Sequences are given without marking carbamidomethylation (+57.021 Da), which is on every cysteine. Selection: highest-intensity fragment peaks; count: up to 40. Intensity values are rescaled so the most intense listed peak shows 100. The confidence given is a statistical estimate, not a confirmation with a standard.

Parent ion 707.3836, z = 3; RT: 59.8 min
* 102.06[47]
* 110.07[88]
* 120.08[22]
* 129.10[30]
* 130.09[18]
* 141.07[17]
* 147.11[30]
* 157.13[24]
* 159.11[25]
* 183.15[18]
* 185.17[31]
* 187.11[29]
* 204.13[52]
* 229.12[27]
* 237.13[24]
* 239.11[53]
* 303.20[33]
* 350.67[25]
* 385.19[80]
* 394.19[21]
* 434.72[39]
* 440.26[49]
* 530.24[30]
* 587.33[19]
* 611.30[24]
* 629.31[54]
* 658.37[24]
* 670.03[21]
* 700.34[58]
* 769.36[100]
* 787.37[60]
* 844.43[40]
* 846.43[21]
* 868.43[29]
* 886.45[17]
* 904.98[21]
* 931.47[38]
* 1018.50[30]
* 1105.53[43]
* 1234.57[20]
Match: LPTSVQGHVLK[GG]AAGEELEK, uncertain
Marked peaks: 110.07 (imm H); 629.31 (y5-18); 102.06 (imm E); 129.10 (y1-18); 147.11 (y1); 846.43 (y8); 904.98 (y16^2+); 130.09 (y1-17); 183.15 (a2)
Looks chimeric with: HTFSGVASVESSSGEAFHVGK, 3+, precursor 707.34. Ions: 204.13 (y2); 239.11 (b2); 303.20 (y3); 440.26 (y4); 530.24 (b5); 587.33 (y5); 658.37 (y6); 700.34 (b7); 787.37 (b8); 844.43 (y8); 886.45 (b9); 931.47 (y9); 1018.50 (y10); 1105.53 (y11); 1234.57 (y12)

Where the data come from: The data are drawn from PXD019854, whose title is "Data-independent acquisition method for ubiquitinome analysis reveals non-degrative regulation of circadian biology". The material is from Homo sapiens. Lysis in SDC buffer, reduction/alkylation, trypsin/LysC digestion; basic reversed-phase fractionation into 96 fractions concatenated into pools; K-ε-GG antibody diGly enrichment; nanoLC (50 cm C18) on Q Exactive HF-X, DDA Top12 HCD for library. The digesting enzyme was trypsin. MS/MS fragmentation: HCD.